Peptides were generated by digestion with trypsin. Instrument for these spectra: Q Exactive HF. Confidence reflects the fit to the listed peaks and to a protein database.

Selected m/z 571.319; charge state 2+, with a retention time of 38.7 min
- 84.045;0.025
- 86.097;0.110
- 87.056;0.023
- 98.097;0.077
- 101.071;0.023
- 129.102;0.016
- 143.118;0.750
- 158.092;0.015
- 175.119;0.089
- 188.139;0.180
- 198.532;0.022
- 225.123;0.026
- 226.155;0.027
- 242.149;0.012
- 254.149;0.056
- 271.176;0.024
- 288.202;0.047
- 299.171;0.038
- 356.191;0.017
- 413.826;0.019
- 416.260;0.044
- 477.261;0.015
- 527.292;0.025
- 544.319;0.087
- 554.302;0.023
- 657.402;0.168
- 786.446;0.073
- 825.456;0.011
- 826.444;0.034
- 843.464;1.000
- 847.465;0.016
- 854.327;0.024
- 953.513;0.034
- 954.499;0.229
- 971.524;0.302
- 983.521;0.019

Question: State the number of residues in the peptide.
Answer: Length: 9 residues.

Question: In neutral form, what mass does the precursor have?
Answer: First m/z − 1.00728, then × 2: 1140.623 Da.

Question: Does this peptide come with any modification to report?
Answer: Yes, the peptide bears carbamidomethylation on the N-terminus.

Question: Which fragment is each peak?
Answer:
84.045  imm. E-H2O
86.097  imm. L/I
101.071  imm. Q
143.118  a1
158.092  y1-NH3
175.119  y1
242.149  int. LQ
271.176  a2
288.202  y2
299.171  b2
356.191  b3
416.260  y3
477.261  y8-H2O^2+
527.292  y4-NH3
544.319  y4
657.402  y5
786.446  y6
825.456  y7-H2O
826.444  y7-NH3
843.464  y7
953.513  y8-H2O
954.499  y8-NH3
971.524  y8

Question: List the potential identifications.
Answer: (+57.02)-LQGELQQLR 85%

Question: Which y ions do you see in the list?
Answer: y1, y2, y3, y4, y5, y6, y7 and y8.